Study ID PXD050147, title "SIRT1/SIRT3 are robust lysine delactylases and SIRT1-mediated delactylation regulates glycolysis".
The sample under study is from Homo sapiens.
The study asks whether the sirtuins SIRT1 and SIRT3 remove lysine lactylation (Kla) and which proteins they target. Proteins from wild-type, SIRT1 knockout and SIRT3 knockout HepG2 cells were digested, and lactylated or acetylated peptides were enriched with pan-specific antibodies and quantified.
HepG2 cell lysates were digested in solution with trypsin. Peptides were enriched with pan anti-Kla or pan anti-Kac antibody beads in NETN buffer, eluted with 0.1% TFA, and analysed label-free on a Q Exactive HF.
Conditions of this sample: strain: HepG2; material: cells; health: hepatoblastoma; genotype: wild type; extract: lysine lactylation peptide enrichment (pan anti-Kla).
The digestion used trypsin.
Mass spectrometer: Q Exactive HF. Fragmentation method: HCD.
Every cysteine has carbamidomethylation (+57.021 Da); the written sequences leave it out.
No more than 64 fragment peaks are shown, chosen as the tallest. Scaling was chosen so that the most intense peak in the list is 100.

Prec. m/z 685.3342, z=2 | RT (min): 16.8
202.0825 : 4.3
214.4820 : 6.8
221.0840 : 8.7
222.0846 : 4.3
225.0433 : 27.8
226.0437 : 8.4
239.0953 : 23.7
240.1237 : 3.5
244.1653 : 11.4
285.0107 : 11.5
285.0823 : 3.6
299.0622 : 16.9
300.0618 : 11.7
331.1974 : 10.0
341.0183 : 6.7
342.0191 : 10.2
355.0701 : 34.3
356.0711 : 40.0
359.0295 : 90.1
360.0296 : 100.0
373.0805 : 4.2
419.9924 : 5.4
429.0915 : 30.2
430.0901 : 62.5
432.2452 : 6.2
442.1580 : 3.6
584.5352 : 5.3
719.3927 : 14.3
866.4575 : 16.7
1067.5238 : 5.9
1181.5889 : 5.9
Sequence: STNSNFSK[Lactyl]TSPK
Conf.: low, 40%
Measured neutral mass: 1368.654 Da
Identified fragments:
mz,ion
866.4575,y7
719.3927,y6
244.1653,y2
331.1974,y3
432.2452,y4
1181.5889,y10